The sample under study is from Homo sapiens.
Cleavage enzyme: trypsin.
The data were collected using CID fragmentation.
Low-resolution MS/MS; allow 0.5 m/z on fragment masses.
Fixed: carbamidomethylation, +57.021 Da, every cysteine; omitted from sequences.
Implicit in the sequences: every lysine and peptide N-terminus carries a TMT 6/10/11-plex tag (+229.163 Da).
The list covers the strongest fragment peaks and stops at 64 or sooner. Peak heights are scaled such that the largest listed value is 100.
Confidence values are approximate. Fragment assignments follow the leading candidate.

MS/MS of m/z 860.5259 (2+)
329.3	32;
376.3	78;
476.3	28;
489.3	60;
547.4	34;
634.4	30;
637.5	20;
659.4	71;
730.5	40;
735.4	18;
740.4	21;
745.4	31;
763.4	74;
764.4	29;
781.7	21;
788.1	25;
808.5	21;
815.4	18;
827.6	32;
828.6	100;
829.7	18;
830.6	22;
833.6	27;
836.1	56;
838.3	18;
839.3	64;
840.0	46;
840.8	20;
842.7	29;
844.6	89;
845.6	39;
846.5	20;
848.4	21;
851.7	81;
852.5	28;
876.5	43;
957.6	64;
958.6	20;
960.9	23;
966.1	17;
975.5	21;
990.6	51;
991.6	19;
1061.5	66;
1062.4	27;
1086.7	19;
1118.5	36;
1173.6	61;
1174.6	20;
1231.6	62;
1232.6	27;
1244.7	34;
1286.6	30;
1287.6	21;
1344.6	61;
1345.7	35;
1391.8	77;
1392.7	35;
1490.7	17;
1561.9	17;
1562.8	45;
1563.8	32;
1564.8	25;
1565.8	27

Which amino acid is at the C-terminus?
Lysine (K).

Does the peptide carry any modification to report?
Negative.

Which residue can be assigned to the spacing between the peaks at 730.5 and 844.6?
Here the gap is 114.1, a match for asparagine (N) with its residue mass of 114.0.

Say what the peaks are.
  376.3 y1
  489.3 y2
  659.4 y4
  730.5 y5
  844.6 y6
  957.6 y7
  1086.7 y8
  1173.6 y9
  1244.7 y10
  1391.8 y11
  329.3 b1
  476.3 b2
  547.4 b3
  634.4 b4
  763.4 b5
  876.5 b6
  990.6 b7
  1061.5 b8
  1118.5 b9
  1231.6 b10
  1344.6 b11
  745.4 b5-H2O
  735.4 a5
  848.4 a6
  851.7 p-H2O++
  764.4 b5 iso1
  845.6 y6 iso1
  958.6 y7 iso1
  991.6 b7 iso1
  1062.4 b8 iso1
  1174.6 y9 iso1
  1232.6 b10 iso1
  1345.7 b11 iso1
  1392.7 y11 iso1

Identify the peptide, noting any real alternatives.
VFASELNAGIIK
Estimated probability: 99%

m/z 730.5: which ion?
m/z 730.5 is labelled y5, which refers to the last 5 residues (AGIIK), charge 1+.

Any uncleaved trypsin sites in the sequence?
No.